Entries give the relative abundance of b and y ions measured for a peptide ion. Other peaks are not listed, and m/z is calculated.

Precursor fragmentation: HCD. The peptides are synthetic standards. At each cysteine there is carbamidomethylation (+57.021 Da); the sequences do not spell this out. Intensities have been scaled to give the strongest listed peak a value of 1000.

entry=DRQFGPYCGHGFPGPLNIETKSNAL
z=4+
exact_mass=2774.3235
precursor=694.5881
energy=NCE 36
m/z,Relative intensity,Annotation
132.102,279,y1
203.139,43,y2
272.135,22,b2
351.172,17,b6²⁺
438.245,22,y8²⁺
532.309,81,y5
596.275,54,b16³⁺
604.284,52,b5
609.759,87,b10²⁺
633.357,187,y6
638.270,219,b11²⁺
671.984,38,b18³⁺
711.804,479,b12²⁺
760.330,52,b13²⁺
762.399,205,y7
788.841,1000,b14²⁺
875.483,66,y8
893.910,115,b16²⁺
950.931,154,b17²⁺
989.526,50,y9
1218.511,24,b10
1422.601,26,b12
//

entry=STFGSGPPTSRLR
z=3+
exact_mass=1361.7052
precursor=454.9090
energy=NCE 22
m/z,Relative intensity,Annotation
175.119,6,y1
189.087,138,b2
336.155,5,b3
393.177,11,b4
413.748,43,y7²⁺
442.259,86,y8²⁺
480.209,2,b5
485.775,143,y9²⁺
514.286,575,y10²⁺
587.820,1000,y11²⁺
638.344,48,y12²⁺
//

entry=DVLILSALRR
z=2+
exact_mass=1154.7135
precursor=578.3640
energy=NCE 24
m/z,Relative intensity,Annotation
175.119,380,y1
215.103,125,b2
328.187,290,b3
414.774,46,y7²⁺
441.271,137,b4
471.316,53,y8²⁺
520.851,1000,y9²⁺
554.355,31,b5
602.373,126,y5
715.457,126,y6
828.541,52,y7
981.609,404,b9
//

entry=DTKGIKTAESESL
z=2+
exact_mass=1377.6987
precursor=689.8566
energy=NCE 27
m/z,Relative intensity,Annotation
132.102,178,y1
217.082,248,b2
219.134,1000,y2
345.177,76,b3
348.177,65,y3
402.198,142,b4
408.235,10,b8²⁺
435.209,95,y4
472.756,61,b9²⁺
489.261,8,y9²⁺
515.282,430,b5
516.272,209,b10²⁺
564.251,41,y5
580.793,585,b11²⁺
581.819,346,y11²⁺
624.309,847,b12²⁺
632.343,559,y12²⁺
635.288,34,y6
643.377,116,b6
736.336,49,y7
744.425,55,b7
815.462,93,b8
864.431,169,y8
944.505,236,b9
977.515,50,y9
1031.537,135,b10
1034.536,265,y10
1160.579,266,b11
1162.631,29,y11
1247.611,24,b12
//

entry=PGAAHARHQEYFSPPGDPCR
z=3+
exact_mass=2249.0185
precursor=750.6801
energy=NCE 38
m/z,Relative intensity,Annotation
155.081,130,b2
175.119,249,y1
226.119,133,b3
297.156,71,b4
351.155,68,y6²⁺
399.682,111,y7²⁺
432.202,1000,y3
434.215,54,b5
463.739,131,b9²⁺
528.260,283,b10²⁺
604.251,27,y5
609.792,164,b11²⁺
701.304,144,y6
726.842,53,b13²⁺
798.356,211,y7
885.388,119,y8
908.913,31,y15²⁺
977.442,59,y16²⁺
1032.457,73,y9
//

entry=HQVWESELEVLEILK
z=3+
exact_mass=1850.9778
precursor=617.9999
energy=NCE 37
m/z,Relative intensity,Annotation
147.113,472,y1
260.197,497,y2
266.125,908,b2
276.140,165,b4²⁺
365.193,1000,b3
373.281,376,y3
502.324,541,y4
551.273,518,b4
615.408,779,y5
680.315,706,b5
714.476,810,y6
767.347,329,b6
843.519,999,y7
896.390,917,b7
956.603,270,y8
1009.474,220,b8
1138.516,245,b9
1172.677,67,y10
1237.585,54,b10
//

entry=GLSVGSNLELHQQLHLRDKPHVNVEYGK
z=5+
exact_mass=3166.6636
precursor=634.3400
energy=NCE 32
m/z,Relative intensity,Annotation
147.113,320,y1
171.113,1000,b2
204.134,355,y2
258.145,538,b3
367.198,506,y3
473.243,40,y8²⁺
496.240,136,y4
521.769,81,y9²⁺
585.817,119,y10²⁺
595.309,71,y5
602.332,135,y15³⁺
615.310,43,b7
618.323,78,b12²⁺
643.330,30,y11²⁺
645.018,37,y16³⁺
687.704,111,y17³⁺
709.352,240,y6
721.381,96,y12²⁺
728.394,256,b8
733.391,434,y18³⁺
771.085,247,y19³⁺
808.420,337,y7
814.100,324,y20³⁺
846.452,127,y14²⁺
851.794,166,y21³⁺
857.436,55,b9
889.809,177,y22³⁺
918.819,63,y23³⁺
937.826,479,y24³⁺
945.479,71,y8
967.024,58,y16²⁺
1031.053,106,y17²⁺
1042.532,113,y9
1099.583,86,y18²⁺
1156.125,51,y19²⁺
//

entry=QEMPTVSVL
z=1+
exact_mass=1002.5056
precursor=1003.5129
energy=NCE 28
m/z,Relative intensity,Annotation
258.108,226,b2
389.149,411,b3
417.271,29,y4
486.202,25,b4
587.249,113,b5
615.371,1000,y6
686.318,318,b6
746.412,238,y7
773.350,133,b7
872.418,115,b8
//

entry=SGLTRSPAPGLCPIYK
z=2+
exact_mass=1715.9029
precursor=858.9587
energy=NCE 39
m/z,Relative intensity,Annotation
147.113,475,y1
258.145,104,b3
310.176,926,y2
359.193,55,b4
385.711,39,b8²⁺
423.260,62,y3
434.238,50,b9²⁺
462.749,179,b10²⁺
515.294,225,b5
519.291,100,b11²⁺
520.313,376,y4
599.306,91,b12²⁺
602.326,188,b6
680.344,55,y5
730.390,34,y13²⁺
770.416,1000,b8
924.490,563,b10
947.502,85,y8
1037.574,692,b11
1197.604,461,b12
1407.741,71,b14
//

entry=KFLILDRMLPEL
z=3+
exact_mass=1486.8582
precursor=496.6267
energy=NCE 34
m/z,Relative intensity,Annotation
132.102,1000,y1
276.171,114,b2
308.215,4,b5²⁺
358.197,222,y3
389.255,108,b3
443.779,199,b7²⁺
502.339,90,b4
509.299,470,b8²⁺
565.841,898,b9²⁺
614.368,147,b10²⁺
615.423,15,b5
678.889,220,b11²⁺
730.450,15,b6
873.450,9,y7
886.551,15,b7
986.534,6,y8
1017.591,86,b8
1130.675,74,b9
//

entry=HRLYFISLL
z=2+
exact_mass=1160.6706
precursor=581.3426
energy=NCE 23
m/z,Relative intensity,Annotation
132.102,98,y1
245.186,280,y2
294.167,40,b2
332.218,153,y3
359.195,51,b5²⁺
407.251,20,b3
415.737,231,b6²⁺
445.302,36,y4
459.253,1000,b7²⁺
515.795,749,b8²⁺
570.315,108,b4
592.370,35,y5
717.383,162,b5
830.467,556,b6
868.518,9,y7
917.499,606,b7
1030.583,222,b8
//

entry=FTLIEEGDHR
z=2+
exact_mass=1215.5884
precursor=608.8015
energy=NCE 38
m/z,Relative intensity,Annotation
175.119,224,y1
249.123,171,b2
312.178,1000,y2
362.207,26,b3
371.659,9,y6²⁺
427.205,12,y3
428.201,18,y7²⁺
475.292,2,b4
484.226,123,y4
613.269,173,y5
742.311,372,y6
855.396,276,y7
968.480,161,y8
1069.527,31,y9
//